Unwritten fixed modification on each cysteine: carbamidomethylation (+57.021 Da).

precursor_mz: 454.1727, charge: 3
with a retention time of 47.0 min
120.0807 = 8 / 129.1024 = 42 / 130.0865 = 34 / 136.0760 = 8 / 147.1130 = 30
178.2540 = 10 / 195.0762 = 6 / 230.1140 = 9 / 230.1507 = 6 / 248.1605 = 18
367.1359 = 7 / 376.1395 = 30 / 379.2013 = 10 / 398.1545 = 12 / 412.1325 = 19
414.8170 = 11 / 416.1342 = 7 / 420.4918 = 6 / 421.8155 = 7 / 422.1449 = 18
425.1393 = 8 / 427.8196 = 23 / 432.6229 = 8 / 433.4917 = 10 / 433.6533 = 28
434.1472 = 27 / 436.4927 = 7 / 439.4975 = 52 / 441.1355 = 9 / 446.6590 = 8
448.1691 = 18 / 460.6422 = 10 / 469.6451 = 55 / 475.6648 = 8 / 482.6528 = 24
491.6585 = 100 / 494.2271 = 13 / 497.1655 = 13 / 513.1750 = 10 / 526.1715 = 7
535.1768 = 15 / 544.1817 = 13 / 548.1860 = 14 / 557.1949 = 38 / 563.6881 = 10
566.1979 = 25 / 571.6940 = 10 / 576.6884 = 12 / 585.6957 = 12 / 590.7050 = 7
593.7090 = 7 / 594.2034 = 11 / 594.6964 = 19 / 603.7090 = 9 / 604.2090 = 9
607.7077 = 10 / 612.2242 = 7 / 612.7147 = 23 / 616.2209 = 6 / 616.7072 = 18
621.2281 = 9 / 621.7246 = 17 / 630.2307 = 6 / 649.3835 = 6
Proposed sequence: TQYSFSDDMTK with a calcium ion in place of two protons (+37.947 Da); the site is not settled
Conf.: 0.90
Peaks accounted for:
* 147.1130 = y1
* 248.1605 = y2
* 379.2013 = y3
* 494.2271 = y4
* 566.1979 = y9++
* 630.2307 = y10++
* 420.4918 = y10+++
* 230.1140 = b2
* 129.1024 = y1-H2O
* 130.0865 = y1-NH3
* 230.1507 = y2-H2O
* 475.6648 = y8-H2O++
* 557.1949 = y9-H2O++
* 621.2281 = y10-H2O++
* 621.7246 = y10-NH3++
* 448.1691 = precursor-H2O+++
* 120.0807 = imm F
* 136.0760 = imm Y

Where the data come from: Sampled organism(s): Moorella thermoacetica ATCC 39073. The digest was prepared with trypsin. Precursors were fragmented using HCD; instrument: Orbitrap Fusion Lumos.